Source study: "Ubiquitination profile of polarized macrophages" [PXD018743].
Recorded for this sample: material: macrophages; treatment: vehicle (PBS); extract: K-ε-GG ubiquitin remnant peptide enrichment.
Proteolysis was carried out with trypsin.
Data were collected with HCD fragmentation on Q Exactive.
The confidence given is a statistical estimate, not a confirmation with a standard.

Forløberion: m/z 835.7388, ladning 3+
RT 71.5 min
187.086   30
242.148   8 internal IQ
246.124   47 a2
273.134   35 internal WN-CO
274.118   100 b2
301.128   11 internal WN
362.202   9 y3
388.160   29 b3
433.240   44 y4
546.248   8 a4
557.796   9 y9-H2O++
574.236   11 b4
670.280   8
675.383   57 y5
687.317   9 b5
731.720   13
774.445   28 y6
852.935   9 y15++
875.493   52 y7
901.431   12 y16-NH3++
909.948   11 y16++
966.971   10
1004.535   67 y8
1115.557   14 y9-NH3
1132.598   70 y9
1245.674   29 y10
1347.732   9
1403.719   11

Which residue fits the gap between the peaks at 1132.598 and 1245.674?
The gap equals 113.076 and corresponds to leucine or isoleucine (L/I), which has a residue mass of 113.084.

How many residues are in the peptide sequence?
Length: 21 residues.

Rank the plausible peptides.
SWNWLNGEDSAIQETVK[GG]ANTK (99%)

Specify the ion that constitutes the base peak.
Ion: b2. m/z: 274.118. Corresponds to the first 2 residues (SW), charge 1+.

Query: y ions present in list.
y3, y4, y5, y6, y7, y8, y9, y10, y15 and y16.

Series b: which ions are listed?
b2, b3, b4 and b5.